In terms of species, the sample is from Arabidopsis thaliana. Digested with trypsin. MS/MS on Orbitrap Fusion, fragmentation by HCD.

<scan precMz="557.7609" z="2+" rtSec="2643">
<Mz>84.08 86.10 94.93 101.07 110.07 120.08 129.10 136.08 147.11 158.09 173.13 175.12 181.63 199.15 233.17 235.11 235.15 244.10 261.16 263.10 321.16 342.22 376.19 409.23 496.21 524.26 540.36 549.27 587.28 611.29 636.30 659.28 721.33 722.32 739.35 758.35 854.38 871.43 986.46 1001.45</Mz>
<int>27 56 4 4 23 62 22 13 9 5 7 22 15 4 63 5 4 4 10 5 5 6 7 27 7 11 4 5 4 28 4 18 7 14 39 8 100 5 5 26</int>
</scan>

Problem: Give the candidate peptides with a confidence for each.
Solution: LFDQSDAYR (firm, 99%)

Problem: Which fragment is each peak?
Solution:
* 86.10 = imm(L/I)
* 101.07 = imm(Q)
* 120.08 = imm(F)
* 136.08 = imm(Y)
* 158.09 = y1-NH3
* 175.12 = y1
* 233.17 = a2
* 235.11 = internal-AY
* 244.10 = internal-DQ
* 261.16 = b2
* 263.10 = internal-FD
* 321.16 = y2-NH3
* 376.19 = b3
* 409.23 = y3
* 524.26 = y4
* 611.29 = y5
* 722.32 = y6-NH3
* 739.35 = y6
* 854.38 = y7
* 1001.45 = y8

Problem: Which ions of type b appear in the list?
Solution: b2 and b3.

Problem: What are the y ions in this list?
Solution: y1, y3, y4, y5, y6, y7 and y8.

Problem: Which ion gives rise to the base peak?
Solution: m/z 854.38 corresponds to y7, i.e. the last 7 residues (DQSDAYR), charge 1+.